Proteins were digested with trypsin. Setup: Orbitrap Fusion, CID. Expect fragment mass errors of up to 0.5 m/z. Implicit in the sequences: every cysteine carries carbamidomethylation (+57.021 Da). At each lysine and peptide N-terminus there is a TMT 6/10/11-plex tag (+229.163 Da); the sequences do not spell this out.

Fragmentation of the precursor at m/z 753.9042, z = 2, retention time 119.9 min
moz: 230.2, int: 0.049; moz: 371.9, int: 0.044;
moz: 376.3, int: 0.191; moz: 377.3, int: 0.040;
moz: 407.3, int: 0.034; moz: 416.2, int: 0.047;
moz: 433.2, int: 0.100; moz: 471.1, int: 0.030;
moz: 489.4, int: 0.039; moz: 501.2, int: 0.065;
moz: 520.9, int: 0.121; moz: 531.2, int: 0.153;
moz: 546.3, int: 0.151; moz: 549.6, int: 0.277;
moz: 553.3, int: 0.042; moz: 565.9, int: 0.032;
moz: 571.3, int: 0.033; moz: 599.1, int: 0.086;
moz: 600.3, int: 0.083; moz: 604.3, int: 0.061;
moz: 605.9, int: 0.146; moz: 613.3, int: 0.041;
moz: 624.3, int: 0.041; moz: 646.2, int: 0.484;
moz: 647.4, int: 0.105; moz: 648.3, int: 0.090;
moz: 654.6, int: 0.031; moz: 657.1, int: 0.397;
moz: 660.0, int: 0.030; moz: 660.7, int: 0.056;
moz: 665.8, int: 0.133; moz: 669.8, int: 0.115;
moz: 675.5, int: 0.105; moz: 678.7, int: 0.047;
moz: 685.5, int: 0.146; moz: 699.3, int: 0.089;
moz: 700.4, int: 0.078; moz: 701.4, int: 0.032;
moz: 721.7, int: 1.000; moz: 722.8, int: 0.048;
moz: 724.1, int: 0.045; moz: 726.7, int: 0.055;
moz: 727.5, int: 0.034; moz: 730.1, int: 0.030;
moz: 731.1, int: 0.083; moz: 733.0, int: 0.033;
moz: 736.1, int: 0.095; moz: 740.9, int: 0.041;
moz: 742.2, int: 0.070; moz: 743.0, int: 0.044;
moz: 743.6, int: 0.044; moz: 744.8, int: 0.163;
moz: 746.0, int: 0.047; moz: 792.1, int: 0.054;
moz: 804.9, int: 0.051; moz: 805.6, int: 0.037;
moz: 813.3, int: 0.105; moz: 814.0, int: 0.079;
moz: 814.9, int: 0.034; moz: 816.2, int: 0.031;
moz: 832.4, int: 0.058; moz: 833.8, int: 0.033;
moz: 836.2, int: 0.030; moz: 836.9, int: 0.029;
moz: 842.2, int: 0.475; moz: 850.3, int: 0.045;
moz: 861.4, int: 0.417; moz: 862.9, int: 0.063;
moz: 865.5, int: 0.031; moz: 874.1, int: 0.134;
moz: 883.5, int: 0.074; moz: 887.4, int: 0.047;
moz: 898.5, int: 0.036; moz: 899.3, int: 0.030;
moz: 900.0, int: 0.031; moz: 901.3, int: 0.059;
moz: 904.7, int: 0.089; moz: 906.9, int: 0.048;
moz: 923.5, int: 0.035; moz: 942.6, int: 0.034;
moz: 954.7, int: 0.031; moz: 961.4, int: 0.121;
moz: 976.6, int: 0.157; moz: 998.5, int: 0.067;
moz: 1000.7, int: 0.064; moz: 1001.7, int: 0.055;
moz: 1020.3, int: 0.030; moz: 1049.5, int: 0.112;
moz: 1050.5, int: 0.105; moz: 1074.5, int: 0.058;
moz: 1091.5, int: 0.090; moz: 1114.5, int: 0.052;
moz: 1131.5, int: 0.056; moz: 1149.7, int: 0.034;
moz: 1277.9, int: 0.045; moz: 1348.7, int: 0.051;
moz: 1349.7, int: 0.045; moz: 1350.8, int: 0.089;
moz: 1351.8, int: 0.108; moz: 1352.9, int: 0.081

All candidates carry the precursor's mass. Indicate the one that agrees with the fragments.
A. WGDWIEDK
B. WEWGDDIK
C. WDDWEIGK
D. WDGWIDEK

C (WDDWEIGK). How many b and y ions does each candidate match? 7 for A, 8 for B, 14 for C and 9 for D.

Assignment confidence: 0.99
Identified fragments:
b3: 646.2
y5: 861.4
y1: 376.3
precursor-H2O++: 744.8
y6: 976.6
b2: 531.2
y3: 546.3
b5: 961.4
y4: 675.5
b3 13C: 647.4
y2: 433.2
y7: 1091.5
b4: 832.4
b7: 1131.5
y1 13C: 377.3